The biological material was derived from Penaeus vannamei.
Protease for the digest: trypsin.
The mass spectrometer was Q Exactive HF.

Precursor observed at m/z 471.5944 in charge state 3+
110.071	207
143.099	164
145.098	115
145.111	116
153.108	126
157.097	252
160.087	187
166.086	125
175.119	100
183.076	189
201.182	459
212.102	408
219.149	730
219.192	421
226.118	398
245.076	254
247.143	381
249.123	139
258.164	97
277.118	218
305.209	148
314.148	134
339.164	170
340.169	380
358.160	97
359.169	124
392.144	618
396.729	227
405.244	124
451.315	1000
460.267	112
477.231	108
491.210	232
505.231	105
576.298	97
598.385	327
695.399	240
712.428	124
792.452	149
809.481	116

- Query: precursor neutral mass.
  Taking the proton mass 1.00728 off the m/z and then multiplying by 3 gives 1411.761 Da.

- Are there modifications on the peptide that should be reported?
  Yes. To report: an iTRAQ 8-plex tag on K9.

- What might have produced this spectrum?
  * VFEDLPNFK[iTRAQ8plex]	99%

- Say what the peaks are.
  219.15 = a2, 247.14 = b2, 358.16 = internal-EDL, 359.17 = internal-PNF, 392.14 = internal-FED, 396.73 = y4-NH3^2, 405.24 = y4^2, 451.32 = y1, 491.21 = b4, 505.23 = internal-FEDL, 598.39 = y2, 695.40 = y3-NH3, 712.43 = y3, 792.45 = y4-NH3, 809.48 = y4

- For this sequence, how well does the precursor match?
  That is an error of -2.9 ppm, since the calculated m/z is 471.5958.

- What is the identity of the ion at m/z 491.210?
  The signal at m/z 491.210 corresponds to b4, namely the first 4 residues (VFED), charge 1+.